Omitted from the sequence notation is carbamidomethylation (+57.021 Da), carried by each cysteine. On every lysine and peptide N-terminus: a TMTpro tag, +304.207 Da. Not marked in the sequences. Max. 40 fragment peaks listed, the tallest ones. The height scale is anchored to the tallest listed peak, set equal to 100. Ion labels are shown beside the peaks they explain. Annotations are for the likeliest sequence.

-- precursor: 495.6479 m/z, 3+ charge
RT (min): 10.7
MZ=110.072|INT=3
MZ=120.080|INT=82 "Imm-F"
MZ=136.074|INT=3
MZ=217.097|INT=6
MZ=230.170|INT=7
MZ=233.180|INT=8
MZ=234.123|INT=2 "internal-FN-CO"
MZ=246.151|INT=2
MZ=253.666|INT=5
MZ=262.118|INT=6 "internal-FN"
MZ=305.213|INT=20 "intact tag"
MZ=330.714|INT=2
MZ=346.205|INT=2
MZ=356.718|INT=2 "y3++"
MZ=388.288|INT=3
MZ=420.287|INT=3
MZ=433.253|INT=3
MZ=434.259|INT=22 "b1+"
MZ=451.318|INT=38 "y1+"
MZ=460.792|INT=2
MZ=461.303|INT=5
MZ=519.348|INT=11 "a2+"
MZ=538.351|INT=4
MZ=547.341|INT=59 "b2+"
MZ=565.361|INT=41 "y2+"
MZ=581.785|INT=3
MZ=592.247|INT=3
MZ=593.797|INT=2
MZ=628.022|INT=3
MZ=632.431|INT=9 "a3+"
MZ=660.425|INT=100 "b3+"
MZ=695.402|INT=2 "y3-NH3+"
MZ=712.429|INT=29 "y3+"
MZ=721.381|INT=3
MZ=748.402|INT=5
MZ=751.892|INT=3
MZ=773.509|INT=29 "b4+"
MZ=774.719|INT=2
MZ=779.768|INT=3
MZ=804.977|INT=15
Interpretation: ELLIFNK
How sure: 98%
Formula: C58[13C]14H119N11[15N]4O17; Cleavages seen: 6 of 6; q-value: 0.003; Source protein: Poly [ADP-ribose] polymerase 1 (PARP1, P09874); Taxon: Homo sapiens; Residues the ladder does not order: none

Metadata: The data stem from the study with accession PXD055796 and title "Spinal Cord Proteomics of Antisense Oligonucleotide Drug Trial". The sample under study is from Homo sapiens. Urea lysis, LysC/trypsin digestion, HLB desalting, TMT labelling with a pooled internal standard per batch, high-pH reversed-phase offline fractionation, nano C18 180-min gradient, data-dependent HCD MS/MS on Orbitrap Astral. Recorded for this sample: run type: fraction series; material: spinal cord tissue; extract: high-pH reversed-phase peptide fraction; fraction: 23. Digestion of the proteins employed trypsin. Precursors were fragmented using HCD; instrument: Orbitrap Astral.